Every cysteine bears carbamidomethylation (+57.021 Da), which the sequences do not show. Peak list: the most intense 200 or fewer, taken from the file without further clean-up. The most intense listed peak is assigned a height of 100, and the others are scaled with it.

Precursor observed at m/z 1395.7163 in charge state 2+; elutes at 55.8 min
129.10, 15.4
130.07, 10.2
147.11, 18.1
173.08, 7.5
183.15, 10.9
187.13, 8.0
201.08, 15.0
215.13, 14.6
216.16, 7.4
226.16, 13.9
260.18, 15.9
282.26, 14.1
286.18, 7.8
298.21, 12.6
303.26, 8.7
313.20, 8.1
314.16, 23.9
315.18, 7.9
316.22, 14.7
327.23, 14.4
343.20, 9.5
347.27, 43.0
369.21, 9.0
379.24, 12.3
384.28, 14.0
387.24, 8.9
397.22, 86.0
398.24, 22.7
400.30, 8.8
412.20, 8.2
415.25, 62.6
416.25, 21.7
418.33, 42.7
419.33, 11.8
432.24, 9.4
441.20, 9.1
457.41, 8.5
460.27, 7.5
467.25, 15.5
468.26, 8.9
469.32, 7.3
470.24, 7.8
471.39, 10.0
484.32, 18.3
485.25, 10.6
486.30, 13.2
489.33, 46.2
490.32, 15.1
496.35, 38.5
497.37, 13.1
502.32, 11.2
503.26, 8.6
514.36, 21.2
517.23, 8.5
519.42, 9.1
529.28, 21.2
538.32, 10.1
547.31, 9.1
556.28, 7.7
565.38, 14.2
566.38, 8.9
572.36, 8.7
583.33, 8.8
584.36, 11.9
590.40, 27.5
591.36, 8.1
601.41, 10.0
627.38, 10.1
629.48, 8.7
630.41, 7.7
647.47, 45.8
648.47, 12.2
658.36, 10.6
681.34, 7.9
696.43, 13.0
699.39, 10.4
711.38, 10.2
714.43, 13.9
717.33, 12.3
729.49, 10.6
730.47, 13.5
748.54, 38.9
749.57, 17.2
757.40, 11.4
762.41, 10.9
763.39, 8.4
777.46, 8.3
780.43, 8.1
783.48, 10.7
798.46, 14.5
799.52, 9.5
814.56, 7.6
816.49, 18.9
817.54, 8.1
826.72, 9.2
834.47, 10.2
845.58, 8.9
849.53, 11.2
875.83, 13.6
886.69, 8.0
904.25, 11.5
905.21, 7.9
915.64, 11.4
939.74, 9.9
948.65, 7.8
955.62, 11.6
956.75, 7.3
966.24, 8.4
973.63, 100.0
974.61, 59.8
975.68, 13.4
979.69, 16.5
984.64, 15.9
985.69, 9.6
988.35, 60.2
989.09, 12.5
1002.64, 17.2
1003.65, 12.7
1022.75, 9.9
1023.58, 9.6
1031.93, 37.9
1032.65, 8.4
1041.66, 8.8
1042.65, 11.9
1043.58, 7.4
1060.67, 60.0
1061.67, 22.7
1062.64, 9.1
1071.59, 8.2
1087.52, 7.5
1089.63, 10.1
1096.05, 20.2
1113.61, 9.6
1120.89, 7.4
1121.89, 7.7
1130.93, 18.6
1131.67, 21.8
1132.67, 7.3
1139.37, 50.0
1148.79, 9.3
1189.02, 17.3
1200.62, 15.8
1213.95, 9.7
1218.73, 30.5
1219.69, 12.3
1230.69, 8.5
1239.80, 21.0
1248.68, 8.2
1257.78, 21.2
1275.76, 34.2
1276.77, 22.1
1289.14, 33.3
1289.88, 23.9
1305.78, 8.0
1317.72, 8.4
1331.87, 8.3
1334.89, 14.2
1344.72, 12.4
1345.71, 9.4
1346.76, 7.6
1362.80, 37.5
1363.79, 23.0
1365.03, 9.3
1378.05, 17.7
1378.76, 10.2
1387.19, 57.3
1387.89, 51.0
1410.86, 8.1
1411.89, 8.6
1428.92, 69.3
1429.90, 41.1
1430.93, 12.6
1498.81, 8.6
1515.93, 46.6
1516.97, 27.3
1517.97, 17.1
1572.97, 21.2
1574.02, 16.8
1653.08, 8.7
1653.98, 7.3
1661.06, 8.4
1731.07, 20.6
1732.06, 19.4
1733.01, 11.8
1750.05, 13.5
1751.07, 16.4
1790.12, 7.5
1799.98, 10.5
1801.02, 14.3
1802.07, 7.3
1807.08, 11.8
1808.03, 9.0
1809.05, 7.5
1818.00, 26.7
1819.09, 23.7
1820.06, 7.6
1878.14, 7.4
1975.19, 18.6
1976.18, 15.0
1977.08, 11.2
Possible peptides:
- VDVTVSQSPAGPHSPLSASPQTGTAASLK (very high)
Calculated monoisotopic mass: 2789.4196 Da | Error: -0.5 ppm | Matched intensity: 59% | Bond coverage: 26 of 28 | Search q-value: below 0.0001 | Taxon: Toxoplasma gondii | Stretches of unproven order: V1-D2, P20-Q21
Matched peaks: y1 147.11 | y2 260.18 | y3 347.27 | y4 418.33 | y5 489.33 | y6 590.40 | y7 647.47 | y8 748.54 | y10 973.63 | y11 1060.67 | y12 1131.67 | y13 1218.73 | y14 1331.87 | y15 1428.92 | y16 1515.93 | y17 1653.08 | y18 1750.05 | y19 1807.08 | y19++ 904.25 | y20 1878.14 | y20++ 939.74 | y21 1975.19 | y21++ 988.35 | y22++ 1031.93 | y24++ 1139.37 | y27++ 1289.14 | b2 215.13 | b3 314.16 | b4 415.25 | b5 514.36 | b6 601.41 | b7 729.49 | b8 816.49 | b10 984.64 | b11 1041.66 | b13 1275.76 | b14 1362.80 | b16 1572.97 | b19 1818.00 | y4-H2O 400.30 | y5-H2O 471.39 | y7-H2O 629.48 | y10-H2O 955.62 | y11-H2O 1042.65 | y15-H2O 1410.86 | b4-H2O 397.22 | b5-H2O 496.35 | b6-H2O 583.33 | b7-H2O 711.38 | b8-H2O 798.46 | b14-H2O 1344.72 | b19-H2O 1799.98 | a2 187.13 | a3 286.18 | y8-H2O or b15++ 730.47 | prec-H2O++ 1387.19 | b4-H2O M+1 398.24 | b4 M+1 416.25 | y4 M+1 419.33 | y5 M+1 490.32 | b5-H2O M+1 497.37 | y6 M+1 591.36 | y7 M+1 648.47 | y8 M+1 749.57 | b8 M+1 817.54 | y10-H2O M+1 956.75 | y10 M+1 974.61 | b10 M+1 985.69 | y11 M+1 1061.67 | y12 M+1 1132.67 | y13 M+1 1219.69 | b13 M+1 1276.77 | b14 M+1 1363.79 | y15 M+1 1429.90 | y16 M+1 1516.97 | b16 M+1 1574.02 | y17 M+1 1653.98 | y18 M+1 1751.07 | y19 M+1 1808.03 | b19 M+1 1819.09 | y21 M+1 1976.18

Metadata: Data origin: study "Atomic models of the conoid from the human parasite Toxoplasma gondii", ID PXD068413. The sample was prepared from Toxoplasma gondii. Digestion enzyme: trypsin. Data acquired on Orbitrap Eclipse. Fragments were measured at unit resolution, so match them within 0.5 m/z.